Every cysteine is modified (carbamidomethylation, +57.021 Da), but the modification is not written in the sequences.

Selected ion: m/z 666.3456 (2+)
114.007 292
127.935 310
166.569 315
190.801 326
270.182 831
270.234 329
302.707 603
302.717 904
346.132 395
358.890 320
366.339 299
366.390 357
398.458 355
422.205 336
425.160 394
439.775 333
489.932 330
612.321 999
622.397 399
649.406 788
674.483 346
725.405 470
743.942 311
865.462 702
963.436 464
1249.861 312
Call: VGLVS[+79.9663]ALPHLVM[+15.9949] - about even, 45%; VGLVS[+79.9663]ALP[+15.9949]HLVM - less likely, 35%; something unlisted - less likely, 20%
Protein: Vesicular glutamate transporter 1 (SLC17A7, Q9P2U7); Neutral mass: 1330.677 Da
Marked peaks under the best match:
y5	612.321
y6	725.405
y8	963.436
b3	270.182
y8-98	865.462
b7-98	622.397

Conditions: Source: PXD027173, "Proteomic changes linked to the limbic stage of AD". The sample under study is from Homo sapiens. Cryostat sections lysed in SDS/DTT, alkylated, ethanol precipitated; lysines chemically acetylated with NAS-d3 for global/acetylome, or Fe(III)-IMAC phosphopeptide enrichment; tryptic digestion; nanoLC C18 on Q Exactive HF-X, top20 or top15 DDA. Sample conditions: material: brain tissue, perirhinal cortex; clinical group: Alzheimer's disease (Braak stage III-IV); extract: Fe(III)-IMAC phosphopeptide enrichment. Cleavage enzyme: trypsin. Frag. method: HCD.